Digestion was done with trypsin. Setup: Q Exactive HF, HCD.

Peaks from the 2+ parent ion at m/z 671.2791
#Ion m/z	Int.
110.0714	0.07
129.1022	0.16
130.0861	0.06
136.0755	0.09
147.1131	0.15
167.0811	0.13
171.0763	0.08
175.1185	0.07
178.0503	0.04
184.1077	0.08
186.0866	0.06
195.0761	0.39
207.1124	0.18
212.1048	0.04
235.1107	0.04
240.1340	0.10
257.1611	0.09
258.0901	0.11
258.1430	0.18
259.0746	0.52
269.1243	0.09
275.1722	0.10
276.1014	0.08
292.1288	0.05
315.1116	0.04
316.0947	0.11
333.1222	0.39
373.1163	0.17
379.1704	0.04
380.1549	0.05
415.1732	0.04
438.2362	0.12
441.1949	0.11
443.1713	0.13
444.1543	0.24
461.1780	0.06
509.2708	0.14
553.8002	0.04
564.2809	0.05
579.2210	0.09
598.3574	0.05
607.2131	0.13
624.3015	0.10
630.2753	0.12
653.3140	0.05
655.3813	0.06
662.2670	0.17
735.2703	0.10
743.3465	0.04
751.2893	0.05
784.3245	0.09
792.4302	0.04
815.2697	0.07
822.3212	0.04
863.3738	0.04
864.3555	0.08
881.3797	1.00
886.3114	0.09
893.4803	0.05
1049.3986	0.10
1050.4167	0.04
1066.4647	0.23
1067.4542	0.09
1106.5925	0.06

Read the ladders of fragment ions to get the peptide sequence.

With m/z 671.2791 and charge 2+, the precursor has a neutral mass of 1340.544 Da.

y ions read from the C-terminal end; the starting point is water plus a proton (19.018):
y1 147.1131: +128.0953 = K
y2 275.1722: +128.0591 = Q
y3 438.2362: +163.0640 = Y
y4 509.2708: +71.0346 = A
y5 624.3015: +115.0307 = D
y6 784.3245: +160.0230 = C(+57.02)
y7 881.3797: +97.0552 = P
y9 1066.4647: +185.0850 = a mass that would fit A + N, or G + Q
End of the y ladder to MH+: 275.09 = a mass that would fit M(+15.99) + Q

b ladder, read from the N-terminal end, beginning with a proton (1.007):
b2 276.1014: +275.0941 = a mass that would fit M(+15.99) + Q
b3 333.1222: +57.0208 = G
b4 461.1780: +128.0558 = Q

So far the sequence reads [275.0941]GQPC[Carbamidomethyl]DAYQK, with masses in place of the unread parts.

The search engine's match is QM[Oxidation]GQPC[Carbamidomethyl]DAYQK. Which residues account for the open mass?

The gap of 275.0941 is QM[Oxidation], calculated 275.094.
Calculated mass 1340.549 Da; observed 1340.544 Da.

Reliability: 0.99
Explained peaks:
  147.1131 y1
  275.1722 y2
  438.2362 y3
  509.2708 y4
  624.3015 y5
  784.3245 y6
  881.3797 y7
  441.1949 y7++
  1066.4647 y9
  276.1014 b2
  333.1222 b3
  461.1780 b4
  129.1022 y1-H2O
  130.0861 y1-NH3
  257.1611 y2-H2O
  258.1430 y2-NH3
  863.3738 y7-H2O
  864.3555 y7-NH3
  212.1048 b2-CH4SO
  258.0901 b2-H2O
  259.0746 b2-NH3
  269.1243 b3-CH4SO
  315.1116 b3-H2O
  316.0947 b3-NH3
  443.1713 b4-H2O
  444.1543 b4-NH3
  815.2697 b7-H2O
  886.3114 b8-H2O
  1049.3986 b9-H2O
  662.2670 prec-H2O++
  186.0866 int GQ
  292.1288 int YQ
  373.1163 int PC[Carbamidomethyl]D
  136.0755 imm Y